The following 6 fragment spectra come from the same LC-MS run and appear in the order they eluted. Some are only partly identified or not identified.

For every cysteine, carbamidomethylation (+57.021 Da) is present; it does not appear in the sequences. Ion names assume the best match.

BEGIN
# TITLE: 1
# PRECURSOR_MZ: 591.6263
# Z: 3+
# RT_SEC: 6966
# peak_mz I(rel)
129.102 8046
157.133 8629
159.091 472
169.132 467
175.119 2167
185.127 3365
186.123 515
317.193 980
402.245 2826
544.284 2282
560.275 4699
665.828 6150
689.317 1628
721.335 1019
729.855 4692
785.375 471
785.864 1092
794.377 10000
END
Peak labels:
* 157.133 = a2
* 159.091 = immonium W
* 175.119 = y1
* 185.127 = b2
* 402.245 = y3
* 544.284 = y8(2+)
* 665.828 = y11(2+)
* 729.855 = y12(2+)
* 785.375 = y13-H2O(2+)
* 785.864 = y13-NH3(2+)
* 794.377 = y13(2+)
First choice: ALEQGGEWRVEDINR as its M+1 isotope
Match confidence: probable
Mods: none
Cleavages seen: 6 of 14

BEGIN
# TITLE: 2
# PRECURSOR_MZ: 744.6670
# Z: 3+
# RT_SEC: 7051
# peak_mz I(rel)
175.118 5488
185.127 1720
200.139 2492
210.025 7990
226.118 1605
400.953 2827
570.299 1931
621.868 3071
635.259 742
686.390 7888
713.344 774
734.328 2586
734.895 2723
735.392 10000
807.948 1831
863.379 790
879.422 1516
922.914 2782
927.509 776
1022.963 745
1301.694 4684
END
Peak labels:
* 175.118 = y1
* 635.259 = y5
* 734.328 = y6
* 863.379 = y7
First choice: GGSLDRPPDDLNMEVDEESR as its M+1 isotope
Match confidence: possible

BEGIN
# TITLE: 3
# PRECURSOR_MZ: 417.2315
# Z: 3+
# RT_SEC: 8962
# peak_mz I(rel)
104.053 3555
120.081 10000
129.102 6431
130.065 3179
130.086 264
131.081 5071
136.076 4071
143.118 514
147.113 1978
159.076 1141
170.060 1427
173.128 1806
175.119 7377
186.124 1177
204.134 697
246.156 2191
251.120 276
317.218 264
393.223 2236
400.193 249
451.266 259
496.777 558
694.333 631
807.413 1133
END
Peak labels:
* 120.081 = immonium F
* 129.102 = y1-H2O
* 130.086 = y1-NH3
* 131.081 = a2
* 147.113 = y1
* 159.076 = b2
* 186.124 = y2-H2O
* 204.134 = y2
* 317.218 = y3
* 496.777 = y9(2+)
* 694.333 = y6
First choice: SAVGKLFN(+0.98)DLGK
Match confidence: probable
Mods: deamidation on N8
Cleavages seen: 6 of 11

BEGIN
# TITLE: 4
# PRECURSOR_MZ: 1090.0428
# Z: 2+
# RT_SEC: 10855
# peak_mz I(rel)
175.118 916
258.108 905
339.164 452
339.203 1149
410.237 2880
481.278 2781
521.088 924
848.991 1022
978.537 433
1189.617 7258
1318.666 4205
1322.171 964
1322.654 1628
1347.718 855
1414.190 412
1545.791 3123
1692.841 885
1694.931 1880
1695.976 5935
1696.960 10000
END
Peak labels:
* 175.118 = y1
* 339.164 = b3-H2O
* 978.537 = y8
* 1189.617 = y10
* 1318.666 = y11
* 1545.791 = y14
* 1692.841 = y15
First choice: EVQEFGGIEPNPSYETLIR as its M+1 isotope
Match confidence: probable
Mods: none
Cleavages seen: 6 of 18

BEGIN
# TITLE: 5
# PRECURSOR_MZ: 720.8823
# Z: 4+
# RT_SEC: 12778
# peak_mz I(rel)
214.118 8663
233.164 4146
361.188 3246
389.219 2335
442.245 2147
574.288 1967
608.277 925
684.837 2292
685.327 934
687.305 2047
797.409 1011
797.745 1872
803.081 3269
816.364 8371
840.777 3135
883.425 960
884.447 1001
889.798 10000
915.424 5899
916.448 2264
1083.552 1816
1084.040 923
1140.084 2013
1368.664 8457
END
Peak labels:
* 214.118 = b2
* 361.188 = b3
* 389.219 = internal FLQ
* 442.245 = y4
* 684.837 = y12(2+)
* 803.081 = y22(3+)
* 816.364 = y7
* 840.777 = y23(3+)
* 889.798 = y24(3+)
* 915.424 = y8
* 1083.552 = y20(2+)
* 1140.084 = y21(2+)
* 1368.664 = y12
First choice: NVFLQLNADKIAGKPENIVENMIN(-17.03)GR
Match confidence: unlikely
Alternatives: NVFLQLNADKIAGKPENIVEN(-17.03)MINGR - unlikely

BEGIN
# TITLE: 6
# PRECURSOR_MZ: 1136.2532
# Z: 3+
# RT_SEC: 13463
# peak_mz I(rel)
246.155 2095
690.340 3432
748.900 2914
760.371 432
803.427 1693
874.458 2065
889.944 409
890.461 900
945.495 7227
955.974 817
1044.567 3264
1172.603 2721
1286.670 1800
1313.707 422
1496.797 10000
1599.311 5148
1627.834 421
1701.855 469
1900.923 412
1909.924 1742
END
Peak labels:
* 246.155 = y2
* 690.340 = y6
* 748.900 = y14(2+)
* 803.427 = y7
* 874.458 = y8
* 889.944 = b17(2+)
* 945.495 = y9
* 1044.567 = y10
* 1172.603 = b22-H2O(2+)
* 1286.670 = y12
* 1496.797 = y14
* 1599.311 = y30(2+)
* 1627.834 = y15
* 1900.923 = y18
* 1909.924 = b18
First choice: AHPSILDSVKVTAWGSEMPLNQVAAITVEDAR as its M+1 isotope
Match confidence: probable
Mods: none
Cleavages seen: 11 of 31

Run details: Taxon: Pseudomonas putida KT2440. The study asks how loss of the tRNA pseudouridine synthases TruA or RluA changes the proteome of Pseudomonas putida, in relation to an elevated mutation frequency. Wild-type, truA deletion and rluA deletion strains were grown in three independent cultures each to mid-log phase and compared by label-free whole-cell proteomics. Sample conditions: strain: PaW85 (KT2440 isogenic); material: whole cells; genotype: rluA deletion; medium: M9 glucose + casamino acids; time: mid-log phase. Protease for the digest: trypsin. Which instrument? LTQ Orbitrap XL.